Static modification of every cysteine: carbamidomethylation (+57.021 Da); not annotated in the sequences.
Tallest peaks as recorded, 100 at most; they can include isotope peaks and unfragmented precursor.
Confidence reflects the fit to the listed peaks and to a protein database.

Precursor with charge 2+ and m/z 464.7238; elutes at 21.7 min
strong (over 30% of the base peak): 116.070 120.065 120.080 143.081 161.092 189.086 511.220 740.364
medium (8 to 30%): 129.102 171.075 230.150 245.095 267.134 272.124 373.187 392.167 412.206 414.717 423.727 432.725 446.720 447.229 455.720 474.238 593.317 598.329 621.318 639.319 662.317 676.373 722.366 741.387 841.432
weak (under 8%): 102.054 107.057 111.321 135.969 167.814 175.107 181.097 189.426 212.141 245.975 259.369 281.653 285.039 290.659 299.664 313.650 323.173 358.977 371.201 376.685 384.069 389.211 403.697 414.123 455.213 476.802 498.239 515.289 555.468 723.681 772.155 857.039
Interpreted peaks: 120.07 y1 | 267.13 y2 | 511.22 y4 | 639.32 y5 | 740.36 y6 | 189.09 b2 | 515.29 b5 | 662.32 b6 | 102.05 y1-H2O | 412.21 y7-H2O++ | 171.08 b2-H2O | 272.12 b3-H2O | 161.09 a2 | 432.73 precursor-CH4SO++ | 455.72 precursor-H2O++ | 212.14 int(TK-H2O) | 230.15 int(TK) | 245.10 int(PM[+15.9949]) | 373.19 int(KPM[+15.9949]) | 474.24 int(TKPM[+15.9949]) | 120.08 imm(F)
Proposed peptide: STTKPM[+15.9949]FT 99%
Modified residues: oxidation on M6 | Molecular formula: C40H65N9O14S | Intensity explained: 62% | From protein: Synaptopodin-2 (SYNPO2, Q9UMS6) | Protein's organism: Homo sapiens | Precursor neutral mass: 927.433 Da

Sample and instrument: The analysed material came from Homo sapiens. Fragmentation | HCD.